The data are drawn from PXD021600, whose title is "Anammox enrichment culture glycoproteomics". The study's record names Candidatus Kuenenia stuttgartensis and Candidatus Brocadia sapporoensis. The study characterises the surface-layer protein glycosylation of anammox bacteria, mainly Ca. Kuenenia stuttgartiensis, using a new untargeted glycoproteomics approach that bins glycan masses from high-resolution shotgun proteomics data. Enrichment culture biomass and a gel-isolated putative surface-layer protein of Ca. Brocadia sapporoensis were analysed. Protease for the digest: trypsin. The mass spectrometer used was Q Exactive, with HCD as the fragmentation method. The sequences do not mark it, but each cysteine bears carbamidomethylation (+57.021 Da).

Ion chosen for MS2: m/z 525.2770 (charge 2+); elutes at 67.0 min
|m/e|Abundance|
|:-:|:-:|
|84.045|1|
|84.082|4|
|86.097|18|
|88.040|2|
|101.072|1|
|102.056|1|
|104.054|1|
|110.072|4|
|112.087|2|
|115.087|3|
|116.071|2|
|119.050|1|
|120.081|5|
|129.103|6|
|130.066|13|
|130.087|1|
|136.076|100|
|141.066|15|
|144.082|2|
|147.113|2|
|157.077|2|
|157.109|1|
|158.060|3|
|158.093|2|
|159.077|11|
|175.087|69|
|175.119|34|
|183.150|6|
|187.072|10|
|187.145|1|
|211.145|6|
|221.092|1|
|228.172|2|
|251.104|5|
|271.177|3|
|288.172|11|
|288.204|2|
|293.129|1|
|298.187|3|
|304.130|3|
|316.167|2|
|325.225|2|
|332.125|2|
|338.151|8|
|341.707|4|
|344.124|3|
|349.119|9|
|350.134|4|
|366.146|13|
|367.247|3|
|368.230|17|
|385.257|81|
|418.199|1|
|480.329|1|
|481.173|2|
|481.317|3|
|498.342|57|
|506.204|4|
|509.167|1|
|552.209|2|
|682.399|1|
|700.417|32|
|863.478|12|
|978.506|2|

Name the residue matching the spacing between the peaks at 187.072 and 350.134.
The spacing comes out at 163.062. That corresponds to tyrosine (Y), residue mass 163.063.

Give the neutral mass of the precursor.
1048.539 Da. Working: subtract the proton mass 1.00728 from the m/z, then multiply by 2.

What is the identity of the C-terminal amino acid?
Arginine, i.e. R.

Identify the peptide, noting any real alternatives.
ADYW(+15.99)IPIR
Match confidence: fairly confident, 90%
Next best: none

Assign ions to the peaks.
- y1, 175.119
- y2, 288.204
- y3, 385.257
- y4, 498.342
- y5, 700.417
- y6, 863.478
- y7, 978.506
- b2, 187.072
- b3, 350.134
- b4, 552.209
- y1-H2O, 157.109
- y1-NH3, 158.093
- y2-NH3, 271.177
- y3-H2O, 367.247
- y3-NH3, 368.230
- y4-H2O, 480.329
- y4-NH3, 481.317
- b3-H2O, 332.125
- a2, 159.077
- internal-IP-CO, 183.150
- internal-IP, 211.145
- internal-W(+15.99)I-CO, 288.172
- internal-W(+15.99)I, 316.167
- internal-YW(+15.99)-CO, 338.151
- internal-YW(+15.99), 366.146
- internal-DYW(+15.99), 481.173
- imm(L/I), 86.097
- imm(D), 88.040
- imm(R-NH3), 112.087
- imm(Y), 136.076